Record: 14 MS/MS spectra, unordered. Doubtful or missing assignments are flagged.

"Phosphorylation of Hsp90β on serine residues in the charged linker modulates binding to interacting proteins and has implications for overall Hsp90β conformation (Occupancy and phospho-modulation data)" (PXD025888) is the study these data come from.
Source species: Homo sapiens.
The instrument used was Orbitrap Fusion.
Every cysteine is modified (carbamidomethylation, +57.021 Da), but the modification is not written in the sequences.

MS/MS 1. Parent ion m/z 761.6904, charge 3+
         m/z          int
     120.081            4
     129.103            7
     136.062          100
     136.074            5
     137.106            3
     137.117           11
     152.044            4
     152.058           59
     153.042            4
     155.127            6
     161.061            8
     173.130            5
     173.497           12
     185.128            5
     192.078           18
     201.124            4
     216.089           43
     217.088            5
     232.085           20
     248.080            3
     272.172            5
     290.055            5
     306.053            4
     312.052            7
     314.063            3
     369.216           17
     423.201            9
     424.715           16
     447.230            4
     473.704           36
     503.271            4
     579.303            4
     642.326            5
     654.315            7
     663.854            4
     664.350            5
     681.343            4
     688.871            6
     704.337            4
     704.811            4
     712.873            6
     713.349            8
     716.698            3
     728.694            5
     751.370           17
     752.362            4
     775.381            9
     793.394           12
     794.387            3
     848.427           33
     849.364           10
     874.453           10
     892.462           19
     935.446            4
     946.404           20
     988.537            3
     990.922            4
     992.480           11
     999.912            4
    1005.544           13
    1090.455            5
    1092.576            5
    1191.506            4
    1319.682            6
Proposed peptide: TPSHPTATVLSTGSPPS[+79.9663]ESPSR[+10.0083], probability 0.75; else TPSHPTATVLSTGSPPSES[+79.9663]PSR[+10.0083], probability 0.25
The site of the modification is ambiguous.
Protein match: Period circadian protein homolog 3 (PER3, P56645); Taxon: Homo sapiens
Fragment annotation for the leading candidate: y1 185.128, y3 369.216, b4 423.201, y8-H3PO4++ 424.715, y8++ 473.704, b10++ 503.271, y6-H3PO4 654.315, y7-H3PO4 751.370, y7-H3PO4 iso1 752.362, b8-H2O 775.381, b8 793.394, b8 iso1 794.387, y8-H3PO4 848.427, y7 849.364, b9-H2O 874.453, b9 892.462, y9-H3PO4 935.446, y8 946.404, y10-H3PO4 992.480, b10 1005.544, y10 1090.455, b11 1092.576, y11 1191.506, b14-H2O 1319.682

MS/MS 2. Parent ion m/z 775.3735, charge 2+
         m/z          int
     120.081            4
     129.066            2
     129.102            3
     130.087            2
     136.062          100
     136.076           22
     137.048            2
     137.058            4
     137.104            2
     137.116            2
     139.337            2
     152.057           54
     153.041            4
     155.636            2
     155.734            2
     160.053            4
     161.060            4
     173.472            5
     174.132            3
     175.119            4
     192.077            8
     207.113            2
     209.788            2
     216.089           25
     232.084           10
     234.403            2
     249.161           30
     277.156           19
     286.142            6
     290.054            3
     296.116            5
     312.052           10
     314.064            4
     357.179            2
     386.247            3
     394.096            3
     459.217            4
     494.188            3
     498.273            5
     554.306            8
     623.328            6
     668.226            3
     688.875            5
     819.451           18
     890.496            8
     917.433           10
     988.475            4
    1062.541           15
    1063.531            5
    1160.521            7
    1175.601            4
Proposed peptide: unidentified

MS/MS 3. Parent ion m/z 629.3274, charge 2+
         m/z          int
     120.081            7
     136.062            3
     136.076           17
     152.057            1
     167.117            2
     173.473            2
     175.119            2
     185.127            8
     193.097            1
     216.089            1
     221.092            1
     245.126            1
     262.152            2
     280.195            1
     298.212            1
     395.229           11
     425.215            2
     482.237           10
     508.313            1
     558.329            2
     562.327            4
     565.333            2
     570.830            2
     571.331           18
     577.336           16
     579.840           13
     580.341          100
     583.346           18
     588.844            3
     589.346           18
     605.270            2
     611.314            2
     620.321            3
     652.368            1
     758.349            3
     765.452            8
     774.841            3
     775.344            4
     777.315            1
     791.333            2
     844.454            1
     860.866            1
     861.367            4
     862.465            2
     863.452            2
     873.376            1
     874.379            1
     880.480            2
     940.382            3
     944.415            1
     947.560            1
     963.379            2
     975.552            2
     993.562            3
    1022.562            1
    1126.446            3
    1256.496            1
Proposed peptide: R[+10.0083]IDIS[+79.9663]PSTLR[+10.0083], probability 0.99
Precursor error: +0.8 ppm; Protein match: Bcl-2-associated transcription factor 1 (BCLAF1, Q9NYF8); Taxon: Homo sapiens; Order not fixed by the main ion series: R1-D3, P6-T8
Fragment annotation: y1-H2O 167.117, y1 185.127, y2 298.212, b3 395.229, b4 508.313, y5-H2O 565.333, b5-H3PO4 577.336, precursor-H3PO4++ 580.341, y5 583.346, precursor-H2O++ 620.321, y6-H3PO4 652.368, y7-H3PO4 765.452, b8-H3PO4 862.465, y8-H3PO4 880.480, b9-H3PO4 975.552, y9-H3PO4 993.562

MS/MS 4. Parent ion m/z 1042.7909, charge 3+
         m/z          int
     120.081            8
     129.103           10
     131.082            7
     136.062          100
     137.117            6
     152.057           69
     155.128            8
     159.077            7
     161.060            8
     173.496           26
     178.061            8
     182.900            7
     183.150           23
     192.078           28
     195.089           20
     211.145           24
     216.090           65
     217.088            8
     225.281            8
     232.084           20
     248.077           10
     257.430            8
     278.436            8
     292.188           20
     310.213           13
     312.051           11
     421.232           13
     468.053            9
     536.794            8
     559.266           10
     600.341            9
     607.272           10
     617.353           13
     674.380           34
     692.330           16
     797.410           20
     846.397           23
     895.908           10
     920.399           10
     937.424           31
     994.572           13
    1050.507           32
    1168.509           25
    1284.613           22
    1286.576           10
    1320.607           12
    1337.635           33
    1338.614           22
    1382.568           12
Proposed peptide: not identified

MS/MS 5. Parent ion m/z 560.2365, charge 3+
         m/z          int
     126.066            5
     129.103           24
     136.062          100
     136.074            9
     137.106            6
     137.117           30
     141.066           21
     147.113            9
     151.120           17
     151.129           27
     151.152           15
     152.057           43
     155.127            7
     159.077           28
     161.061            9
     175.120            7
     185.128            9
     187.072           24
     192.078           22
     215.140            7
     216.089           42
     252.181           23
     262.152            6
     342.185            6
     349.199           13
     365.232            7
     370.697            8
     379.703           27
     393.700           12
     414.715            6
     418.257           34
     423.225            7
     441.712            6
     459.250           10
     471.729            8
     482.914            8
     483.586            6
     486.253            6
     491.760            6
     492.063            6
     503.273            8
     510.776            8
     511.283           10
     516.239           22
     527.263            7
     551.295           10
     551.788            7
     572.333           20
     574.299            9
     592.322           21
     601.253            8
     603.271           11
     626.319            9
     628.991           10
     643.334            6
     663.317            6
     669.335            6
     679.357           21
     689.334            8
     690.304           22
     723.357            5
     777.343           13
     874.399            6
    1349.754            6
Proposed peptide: GEIK[+8.0142]DSS[+79.9663]PSSSPS[+79.9663]PK[+8.0142], probability 0.75; else GEIK[+8.0142]DS[+79.9663]SPSSSPS[+79.9663]PK[+8.0142], probability 0.20
The site of the modification is ambiguous.
Protein match: Rab11 family-interacting protein 1 (RAB11FIP1, Q6WKZ4); Taxon: Homo sapiens
Fragment annotation for the leading candidate: y1-H2O 137.117, y1 155.127, a2 159.077, b2 187.072, y2 252.181, internal-IK[+8.0142]D 365.232, b4-H2O 418.257, y4 516.239, b5 551.295, y6-H3PO4 592.322, y5 603.271, y7-H3PO4 679.357, y6 690.304, y7 777.343, y8 874.399

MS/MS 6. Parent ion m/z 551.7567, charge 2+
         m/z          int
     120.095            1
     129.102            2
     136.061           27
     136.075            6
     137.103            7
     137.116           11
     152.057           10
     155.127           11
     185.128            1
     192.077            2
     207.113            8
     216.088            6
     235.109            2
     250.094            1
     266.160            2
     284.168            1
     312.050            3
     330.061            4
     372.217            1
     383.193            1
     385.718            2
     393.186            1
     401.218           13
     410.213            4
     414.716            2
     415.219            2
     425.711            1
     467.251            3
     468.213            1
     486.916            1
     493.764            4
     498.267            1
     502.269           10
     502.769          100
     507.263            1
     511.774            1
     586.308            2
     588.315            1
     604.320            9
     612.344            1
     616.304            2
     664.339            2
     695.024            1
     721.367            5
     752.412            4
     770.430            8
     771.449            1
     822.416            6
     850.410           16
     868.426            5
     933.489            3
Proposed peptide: AYR[+10.0083]PPS[+79.9663]GEK[+8.0142], probability 0.99
Precursor error: +1.2 ppm; Protein match: NK-tumor recognition protein (NKTR, P30414); Taxon: Homo sapiens; Order not fixed by the main ion series: A1-Y2, P5-G7
Fragment annotation: immonium Y 136.075, y1-H2O 137.116, y1 155.127, a2 207.113, b2 235.109, y2-H2O 266.160, y2 284.168, y7-H3PO4++ 385.718, b3 401.218, y4-H3PO4 410.213, b8-H3PO4++ 425.711, y8-H3PO4++ 467.251, b4 498.267, precursor-H3PO4++ 502.769, y5-H3PO4 507.263, y6-H3PO4 604.320, b6-H3PO4 664.339, b7-H3PO4 721.367, y7-H3PO4 770.430, b8-H3PO4 850.410, y7 868.426, y8-H3PO4 933.489

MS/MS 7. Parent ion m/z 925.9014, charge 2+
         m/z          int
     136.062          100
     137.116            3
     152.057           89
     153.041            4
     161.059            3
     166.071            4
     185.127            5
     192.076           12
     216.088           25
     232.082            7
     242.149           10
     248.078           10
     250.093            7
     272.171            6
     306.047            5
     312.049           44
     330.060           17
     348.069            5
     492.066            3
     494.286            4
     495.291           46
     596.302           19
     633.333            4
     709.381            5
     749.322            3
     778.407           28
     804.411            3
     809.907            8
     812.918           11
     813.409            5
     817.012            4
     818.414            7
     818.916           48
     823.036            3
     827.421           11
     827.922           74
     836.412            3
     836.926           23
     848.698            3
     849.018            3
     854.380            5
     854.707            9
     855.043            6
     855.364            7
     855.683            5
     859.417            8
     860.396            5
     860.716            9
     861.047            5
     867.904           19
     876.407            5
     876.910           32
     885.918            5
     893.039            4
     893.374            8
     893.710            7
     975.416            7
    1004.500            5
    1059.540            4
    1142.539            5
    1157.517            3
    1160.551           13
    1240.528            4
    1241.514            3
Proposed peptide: no reliable match

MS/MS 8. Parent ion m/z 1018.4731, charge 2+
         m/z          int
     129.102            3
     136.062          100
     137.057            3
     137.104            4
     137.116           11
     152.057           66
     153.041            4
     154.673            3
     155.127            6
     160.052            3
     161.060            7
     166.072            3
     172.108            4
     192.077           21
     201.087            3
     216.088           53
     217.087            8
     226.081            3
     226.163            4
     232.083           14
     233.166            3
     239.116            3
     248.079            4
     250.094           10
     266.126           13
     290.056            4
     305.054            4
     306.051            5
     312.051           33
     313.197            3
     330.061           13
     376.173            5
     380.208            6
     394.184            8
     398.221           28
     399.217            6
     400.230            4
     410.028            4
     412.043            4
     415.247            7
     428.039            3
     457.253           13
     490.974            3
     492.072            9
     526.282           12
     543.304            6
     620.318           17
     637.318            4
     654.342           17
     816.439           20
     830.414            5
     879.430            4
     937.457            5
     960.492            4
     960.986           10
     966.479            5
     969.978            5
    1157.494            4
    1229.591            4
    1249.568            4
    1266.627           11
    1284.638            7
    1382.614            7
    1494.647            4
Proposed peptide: FIHQQPQSSS[+79.9663]PVYGSSAK[+8.0142], probability 0.75; else FIHQQPQSS[+79.9663]SPVYGSSAK[+8.0142], probability 0.20
The site of the modification is ambiguous.
Protein match: Paxillin (PXN, P49023); Taxon: Homo sapiens
Fragment annotation for the leading candidate: y1-H2O 137.116, y1 155.127, y2 226.163, a2 233.166, y3 313.197, b3-H2O 380.208, internal-HQQ 394.184, b3 398.221, y4 400.230, y5 457.253, b4 526.282, y6 620.318, b5-NH3 637.318, b5 654.342, y8 816.439, b7 879.430, b8 966.479, y11 1157.494, y13-H3PO4 1284.638, y13 1382.614

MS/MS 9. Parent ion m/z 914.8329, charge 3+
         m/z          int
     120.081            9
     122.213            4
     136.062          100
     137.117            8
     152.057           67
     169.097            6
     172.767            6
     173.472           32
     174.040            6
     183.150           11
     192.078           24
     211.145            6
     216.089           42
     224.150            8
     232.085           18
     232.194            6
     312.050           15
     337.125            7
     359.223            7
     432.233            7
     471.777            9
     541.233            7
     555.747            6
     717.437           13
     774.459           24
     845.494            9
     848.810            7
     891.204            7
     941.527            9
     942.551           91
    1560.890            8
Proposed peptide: no confident match

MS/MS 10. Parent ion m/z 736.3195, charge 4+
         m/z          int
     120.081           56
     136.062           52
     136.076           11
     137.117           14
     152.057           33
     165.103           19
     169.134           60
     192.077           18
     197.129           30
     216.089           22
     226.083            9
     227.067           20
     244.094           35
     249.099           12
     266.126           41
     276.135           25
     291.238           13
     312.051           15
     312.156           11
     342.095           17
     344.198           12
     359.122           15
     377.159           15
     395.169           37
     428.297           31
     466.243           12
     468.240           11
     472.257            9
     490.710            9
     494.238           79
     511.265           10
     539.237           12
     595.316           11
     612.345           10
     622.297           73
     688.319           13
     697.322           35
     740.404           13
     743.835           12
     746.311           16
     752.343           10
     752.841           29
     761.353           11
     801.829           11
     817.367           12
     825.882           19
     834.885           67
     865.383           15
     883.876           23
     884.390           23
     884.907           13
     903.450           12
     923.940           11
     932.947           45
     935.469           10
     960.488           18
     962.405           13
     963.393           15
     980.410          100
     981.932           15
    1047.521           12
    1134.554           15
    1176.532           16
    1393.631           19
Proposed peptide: HQEVQDQDPVFQGSDSSGYQS[+79.9663]DHK[+8.0142]K[+8.0142], probability 0.99
Precursor error: +0.1 ppm; Protein match: DNA-directed RNA polymerase I subunit RPA43 (POLR1F, Q3B726); Taxon: Homo sapiens; Order not fixed by the main ion series: H1-Q2, D6-Q7, F11-Q12, G13-D22
Fragment annotation: immonium F 120.081, immonium Y 136.076, y1-H2O 137.117, internal-PV-CO 169.134, internal-PV 197.129, internal-QD 244.094, b2-NH3 249.099, b2 266.126, internal-FQ 276.135, y2 291.238, internal-DPV 312.156, internal-PVF 344.198, internal-DQD 359.122, b3-H2O 377.159, b3 395.169, y3 428.297, a4 466.243, internal-PVFQ 472.257, b8++ 490.710, b4 494.238, b9++ 539.237, y5-H3PO4 612.345, b5 622.297, y13-H3PO4++ 697.322, y6-H3PO4 740.404, y13++ 746.311, y14-H3PO4++ 761.353, y14-NH3++ 801.829, y15-H3PO4++ 834.885, b7 865.383, y15++ 883.876, y15++ iso1 884.390, y15++ iso2 884.907, y17-H3PO4++ 932.947, y8-H3PO4 960.488, b8-H2O 962.405, b8-NH3 963.393, b8 980.410, y17++ 981.932, y9-H3PO4 1047.521, y10-H3PO4 1134.554, b10 1176.532, y13-H3PO4 1393.631

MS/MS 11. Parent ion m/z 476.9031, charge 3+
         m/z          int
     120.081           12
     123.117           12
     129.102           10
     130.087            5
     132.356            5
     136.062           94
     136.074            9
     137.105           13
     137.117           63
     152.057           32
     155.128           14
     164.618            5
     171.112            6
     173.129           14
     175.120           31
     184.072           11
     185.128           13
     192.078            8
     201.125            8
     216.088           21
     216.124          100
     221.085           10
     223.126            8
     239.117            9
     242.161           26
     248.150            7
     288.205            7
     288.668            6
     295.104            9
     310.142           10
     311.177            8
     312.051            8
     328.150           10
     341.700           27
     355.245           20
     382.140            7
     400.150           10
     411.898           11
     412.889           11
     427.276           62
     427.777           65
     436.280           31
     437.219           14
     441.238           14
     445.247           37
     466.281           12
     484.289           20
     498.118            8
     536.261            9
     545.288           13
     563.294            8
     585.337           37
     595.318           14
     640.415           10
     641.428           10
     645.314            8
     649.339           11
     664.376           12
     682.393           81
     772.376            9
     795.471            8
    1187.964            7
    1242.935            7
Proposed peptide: NS[+79.9663]SEK[+8.0142]LPTELSK[+8.0142], probability 0.80; else NSS[+79.9663]EK[+8.0142]LPTELSK[+8.0142], probability 0.20
The site of the modification is ambiguous.
Protein match: Coilin (COIL, P38432); Taxon: Homo sapiens
Fragment annotation for the leading candidate: y1-H2O 137.117, y1 155.128, b2-H3PO4 184.072, y2 242.161, internal-PTE-H2O 310.142, internal-PTE 328.150, y6++ 341.700, y3 355.245, b4-H3PO4 400.150, internal-LPTE 441.238, y4-H2O 466.281, y4 484.289, b5-H3PO4 536.261, b10-H3PO4++ 545.288, y5 585.337, b6-H3PO4 649.339, y6-H2O 664.376, y6 682.393, y7 795.471

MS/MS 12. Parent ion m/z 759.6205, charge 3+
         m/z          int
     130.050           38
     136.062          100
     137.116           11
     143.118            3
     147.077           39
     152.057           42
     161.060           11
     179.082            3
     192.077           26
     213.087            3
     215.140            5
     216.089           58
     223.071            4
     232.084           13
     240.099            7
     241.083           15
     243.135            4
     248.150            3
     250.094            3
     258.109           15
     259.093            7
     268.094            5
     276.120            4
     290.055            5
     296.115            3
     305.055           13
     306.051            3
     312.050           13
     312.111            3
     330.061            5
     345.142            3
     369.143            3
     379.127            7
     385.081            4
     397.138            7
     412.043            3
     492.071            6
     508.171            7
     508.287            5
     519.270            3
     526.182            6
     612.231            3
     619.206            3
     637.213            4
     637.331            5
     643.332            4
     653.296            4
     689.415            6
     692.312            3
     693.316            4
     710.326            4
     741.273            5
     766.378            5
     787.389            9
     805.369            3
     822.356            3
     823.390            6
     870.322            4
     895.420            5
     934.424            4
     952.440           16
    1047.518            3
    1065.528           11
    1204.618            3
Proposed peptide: LEK[+8.0142]EEEEGIS[+79.9663]QESS[+79.9663]EEEQ, probability 0.40; else LEK[+8.0142]EEEEGIS[+79.9663]QES[+79.9663]SEEEQ, probability 0.40; else LEK[+8.0142]EEEEGISQES[+79.9663]S[+79.9663]EEEQ, probability 0.15
The site of the modification is ambiguous.
Protein match: High mobility group protein HMG-I/HMG-Y (HMGA1, P17096); Taxon: Homo sapiens
Fragment annotation for the leading candidate: y1-NH3 130.050, y1 147.077, a2 215.140, b2 243.135, y2-H2O 258.109, y2-NH3 259.093, y2 276.120, internal-QES 345.142, b4 508.287, b5 637.331, b6 766.378, b7 895.420, b8-H2O 934.424, b8 952.440, b9-H2O 1047.518, b9 1065.528

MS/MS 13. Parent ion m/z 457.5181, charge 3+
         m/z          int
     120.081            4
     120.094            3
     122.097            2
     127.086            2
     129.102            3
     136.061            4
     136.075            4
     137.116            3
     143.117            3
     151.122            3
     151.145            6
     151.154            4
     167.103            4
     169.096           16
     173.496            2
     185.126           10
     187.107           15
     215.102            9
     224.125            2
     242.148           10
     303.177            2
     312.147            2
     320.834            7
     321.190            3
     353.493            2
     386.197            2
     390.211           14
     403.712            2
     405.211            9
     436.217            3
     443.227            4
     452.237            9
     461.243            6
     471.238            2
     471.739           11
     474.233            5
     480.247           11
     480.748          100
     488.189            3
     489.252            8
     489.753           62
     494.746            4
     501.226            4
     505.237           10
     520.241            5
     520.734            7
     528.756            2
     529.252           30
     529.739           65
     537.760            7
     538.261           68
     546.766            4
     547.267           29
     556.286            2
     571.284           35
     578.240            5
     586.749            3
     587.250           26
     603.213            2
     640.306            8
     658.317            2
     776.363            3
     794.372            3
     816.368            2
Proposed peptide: VDGPR[+10.0083]S[+79.9663]PS[+79.9663]YGR[+10.0083], probability 0.99
Precursor error: -0.5 ppm; Protein match: Serine/arginine-rich splicing factor 1 (SRSF1, Q07955); Taxon: Homo sapiens; Order not fixed by the main ion series: V1-D2, G3-S8
Fragment annotation: immonium Y 136.075, y1 185.126, a2 187.107, b2 215.102, y2 242.148, internal-GPR[+10.0083] 321.190, y3 405.211, internal-DGPR[+10.0083] 436.217, y4-H3PO4 474.233, internal-GPR[+10.0083]S[+79.9663] 488.189, y8-H3PO4++ 501.226, y9-H3PO4++ 529.739, y5-H3PO4 571.284, y10-H3PO4++ 587.250

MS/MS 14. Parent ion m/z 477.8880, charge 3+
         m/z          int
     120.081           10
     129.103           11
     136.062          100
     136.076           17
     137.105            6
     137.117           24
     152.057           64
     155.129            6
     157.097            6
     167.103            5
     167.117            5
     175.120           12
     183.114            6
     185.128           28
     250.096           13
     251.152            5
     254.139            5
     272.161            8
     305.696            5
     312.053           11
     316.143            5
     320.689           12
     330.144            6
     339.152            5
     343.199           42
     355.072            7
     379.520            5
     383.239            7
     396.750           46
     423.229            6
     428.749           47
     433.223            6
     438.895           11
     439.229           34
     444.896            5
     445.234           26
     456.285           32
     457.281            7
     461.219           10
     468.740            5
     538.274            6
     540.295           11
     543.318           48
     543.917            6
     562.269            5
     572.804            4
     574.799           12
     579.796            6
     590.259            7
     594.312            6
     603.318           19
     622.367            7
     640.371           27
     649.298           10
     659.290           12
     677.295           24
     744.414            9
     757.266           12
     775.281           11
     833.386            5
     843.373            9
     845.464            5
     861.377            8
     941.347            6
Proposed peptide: QGS[+79.9663]GR[+10.0083]ESPSLASR[+10.0083], probability 0.55; else QGSGR[+10.0083]ES[+79.9663]PSLASR[+10.0083], probability 0.45
The site of the modification is ambiguous.
Protein match: Ataxin-2-like protein (ATXN2L, Q8WWM7); Taxon: Homo sapiens
Fragment annotation for the leading candidate: y1-H2O 167.117, y1 185.128, y2 272.161, y6++ 320.689, y3 343.199, precursor-H3PO4+++ 445.234, y4 456.285, y4 iso1 457.281, y10++ 540.295, y5 543.318, y11-H3PO4++ 574.799, y12-H3PO4++ 603.318, y6 640.371